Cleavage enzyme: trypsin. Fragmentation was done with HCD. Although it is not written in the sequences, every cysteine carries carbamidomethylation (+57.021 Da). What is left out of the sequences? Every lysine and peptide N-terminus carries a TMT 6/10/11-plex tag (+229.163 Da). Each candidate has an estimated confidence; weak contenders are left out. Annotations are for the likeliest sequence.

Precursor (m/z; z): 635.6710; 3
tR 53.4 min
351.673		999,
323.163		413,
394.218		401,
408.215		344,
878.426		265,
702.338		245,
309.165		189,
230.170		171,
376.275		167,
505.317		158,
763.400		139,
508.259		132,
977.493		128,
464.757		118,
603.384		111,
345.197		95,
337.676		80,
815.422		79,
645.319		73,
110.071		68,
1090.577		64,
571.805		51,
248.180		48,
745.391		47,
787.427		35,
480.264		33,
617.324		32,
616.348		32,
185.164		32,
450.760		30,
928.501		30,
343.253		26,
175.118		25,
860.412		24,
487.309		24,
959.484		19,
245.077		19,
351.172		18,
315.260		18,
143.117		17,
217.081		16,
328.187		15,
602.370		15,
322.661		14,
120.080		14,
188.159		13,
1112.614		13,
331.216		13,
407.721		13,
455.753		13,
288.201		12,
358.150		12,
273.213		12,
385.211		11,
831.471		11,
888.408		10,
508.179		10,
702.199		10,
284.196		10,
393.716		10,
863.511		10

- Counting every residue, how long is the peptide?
  Residue count: 12.

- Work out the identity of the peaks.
  immonium H	110.071
internal-DE-CO	217.081
whole tag	230.170
internal-DE	245.077
internal-GIL	284.196
b3++	323.163
internal-LVD	328.187
b1	345.197
b4++	351.673
internal-YHG	358.150
y1	376.275
b5++	408.215
b6-H2O++	455.753
b6++	464.757
a2	480.264
y2-H2O	487.309
y2	505.317
b2	508.259
b8++	571.805
y3-H2O	616.348
a3	617.324
b3	645.319
b4	702.338
y4-H2O	745.391
y4	763.400
a5	787.427
b5	815.422
y5-H2O	860.412
y5	878.426
b6	928.501
y6-H2O	959.484
y6	977.493
y7	1090.577

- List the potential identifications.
  DYHGILVDEEEK (confident)

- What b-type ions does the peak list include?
  b1, b2, b3, b4, b5, b6 and b8.